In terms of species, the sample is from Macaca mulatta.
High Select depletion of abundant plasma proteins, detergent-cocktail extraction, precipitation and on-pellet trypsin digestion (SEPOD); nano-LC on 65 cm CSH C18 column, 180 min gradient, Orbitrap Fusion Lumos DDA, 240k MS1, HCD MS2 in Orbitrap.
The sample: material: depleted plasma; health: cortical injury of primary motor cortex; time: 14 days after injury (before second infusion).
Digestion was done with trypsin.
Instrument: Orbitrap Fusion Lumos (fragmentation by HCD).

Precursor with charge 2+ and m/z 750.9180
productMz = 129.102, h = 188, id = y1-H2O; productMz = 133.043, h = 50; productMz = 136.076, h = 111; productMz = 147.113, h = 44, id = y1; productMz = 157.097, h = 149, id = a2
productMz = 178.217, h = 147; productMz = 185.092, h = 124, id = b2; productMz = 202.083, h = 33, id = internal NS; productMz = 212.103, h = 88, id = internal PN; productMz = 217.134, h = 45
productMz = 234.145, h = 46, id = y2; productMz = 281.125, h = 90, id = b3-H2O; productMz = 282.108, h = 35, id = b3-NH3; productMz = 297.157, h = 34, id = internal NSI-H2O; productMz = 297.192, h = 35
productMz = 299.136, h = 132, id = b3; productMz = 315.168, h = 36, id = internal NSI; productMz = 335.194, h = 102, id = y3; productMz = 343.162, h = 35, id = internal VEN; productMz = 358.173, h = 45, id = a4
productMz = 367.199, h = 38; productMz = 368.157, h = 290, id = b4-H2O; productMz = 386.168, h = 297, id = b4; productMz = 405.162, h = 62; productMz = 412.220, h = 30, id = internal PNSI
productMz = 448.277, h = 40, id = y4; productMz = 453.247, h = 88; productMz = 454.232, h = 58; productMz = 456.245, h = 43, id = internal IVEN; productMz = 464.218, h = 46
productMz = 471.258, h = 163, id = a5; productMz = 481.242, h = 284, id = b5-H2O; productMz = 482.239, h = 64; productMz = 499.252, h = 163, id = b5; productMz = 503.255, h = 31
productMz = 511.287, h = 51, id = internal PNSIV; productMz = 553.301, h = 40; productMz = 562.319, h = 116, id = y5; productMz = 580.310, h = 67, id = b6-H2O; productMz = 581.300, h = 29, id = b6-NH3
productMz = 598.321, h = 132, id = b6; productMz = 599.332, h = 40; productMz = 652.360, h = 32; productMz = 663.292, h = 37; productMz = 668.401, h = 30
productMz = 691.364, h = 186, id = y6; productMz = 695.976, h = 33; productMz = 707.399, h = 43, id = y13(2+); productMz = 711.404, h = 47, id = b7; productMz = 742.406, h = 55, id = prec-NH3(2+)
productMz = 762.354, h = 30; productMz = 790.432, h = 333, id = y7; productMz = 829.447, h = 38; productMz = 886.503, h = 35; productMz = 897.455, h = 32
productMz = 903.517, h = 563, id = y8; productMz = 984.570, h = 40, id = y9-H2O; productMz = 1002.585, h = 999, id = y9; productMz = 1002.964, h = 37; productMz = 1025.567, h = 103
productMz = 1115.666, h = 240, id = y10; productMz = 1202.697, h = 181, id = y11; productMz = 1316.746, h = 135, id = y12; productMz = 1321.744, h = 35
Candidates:
- SPNSIVIVENLTSK - very high
Mods: none | Molecular formula: C65H113N17O23 | Calculated monoisotopic mass: 1499.8195 Da | Mass error: +1.3 ppm | Explained intensity: 81% | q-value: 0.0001 | Measured neutral mass: 1499.821 Da | Order not fixed by the main ion series: none